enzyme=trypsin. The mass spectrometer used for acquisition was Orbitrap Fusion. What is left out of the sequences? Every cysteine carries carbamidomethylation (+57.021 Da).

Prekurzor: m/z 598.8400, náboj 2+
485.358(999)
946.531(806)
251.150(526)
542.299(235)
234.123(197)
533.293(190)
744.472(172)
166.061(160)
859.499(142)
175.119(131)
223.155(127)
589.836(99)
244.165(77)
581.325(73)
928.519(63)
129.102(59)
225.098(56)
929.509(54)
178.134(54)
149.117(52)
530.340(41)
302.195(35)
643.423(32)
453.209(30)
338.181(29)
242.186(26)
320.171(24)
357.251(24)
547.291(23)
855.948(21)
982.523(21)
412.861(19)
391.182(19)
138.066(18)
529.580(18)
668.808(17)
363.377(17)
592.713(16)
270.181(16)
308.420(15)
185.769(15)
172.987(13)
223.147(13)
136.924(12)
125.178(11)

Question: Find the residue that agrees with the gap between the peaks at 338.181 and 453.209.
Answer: That is a gap of 115.028, so it matches aspartate (D) (residue mass 115.027).

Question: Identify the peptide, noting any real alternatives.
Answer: LHSDTINLKR - 0.99

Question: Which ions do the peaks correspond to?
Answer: 175.119 y1; 223.155 a2; 225.098 int HS; 242.186 int LK; 251.150 b2; 320.171 b3-H2O; 338.181 b3; 453.209 b4; 530.340 y4; 533.293 y9-H2O++; 542.299 y9++; 589.836 p-H2O++; 643.423 y5; 744.472 y6; 859.499 y7; 928.519 y8-H2O; 929.509 y8-NH3; 946.531 y8

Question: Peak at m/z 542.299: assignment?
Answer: The peak at m/z 542.299 is assigned to y9++, which represents the last 9 residues (HSDTINLKR), charge 2+.